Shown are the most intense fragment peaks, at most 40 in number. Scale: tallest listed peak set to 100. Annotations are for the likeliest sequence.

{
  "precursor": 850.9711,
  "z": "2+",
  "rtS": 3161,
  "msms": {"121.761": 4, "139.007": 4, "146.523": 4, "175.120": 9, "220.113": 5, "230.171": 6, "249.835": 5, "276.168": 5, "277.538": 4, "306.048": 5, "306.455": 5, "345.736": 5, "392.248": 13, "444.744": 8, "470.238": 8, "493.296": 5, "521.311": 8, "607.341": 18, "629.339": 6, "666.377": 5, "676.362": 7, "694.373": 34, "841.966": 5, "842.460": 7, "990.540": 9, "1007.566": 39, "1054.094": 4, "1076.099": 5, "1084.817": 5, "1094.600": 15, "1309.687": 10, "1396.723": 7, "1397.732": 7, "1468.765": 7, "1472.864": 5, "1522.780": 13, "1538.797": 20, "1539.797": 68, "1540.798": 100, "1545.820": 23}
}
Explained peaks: 175.120 y1, 392.248 b1, 470.238 y5-NH3, 521.311 int. PPLAAA, 607.341 b3, 629.339 y7, 666.377 a4, 676.362 b4-H2O, 694.373 b4, 841.966 precursor-H2O 2+, 842.460 precursor-NH3 2+, 990.540 y11-NH3, 1007.566 y11, 1094.600 y12, 1309.687 y14
Proposed peptide: (+304.21)-SSQSPPLAAAGPSAR [90%]
Modifications: a TMTpro tag on the N-terminus
Formula: C66[13C]7H122N20[15N]2O24
Calculated mass: 1699.9178 Da
Precursor error: +5.8 ppm
Bonds covered: 5 of 14
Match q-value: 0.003
Source protein: E3 ubiquitin-protein ligase TTC3 (Ttc3, O88196)
Taxon: Mus musculus
Observed mass: 1699.928 Da

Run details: The sample was obtained from Mus musculus. The sample: run type: fraction series; material: hippocampus; fraction: 34. The protease here was trypsin. Instrument: Orbitrap Exploris 480 (fragmentation by HCD).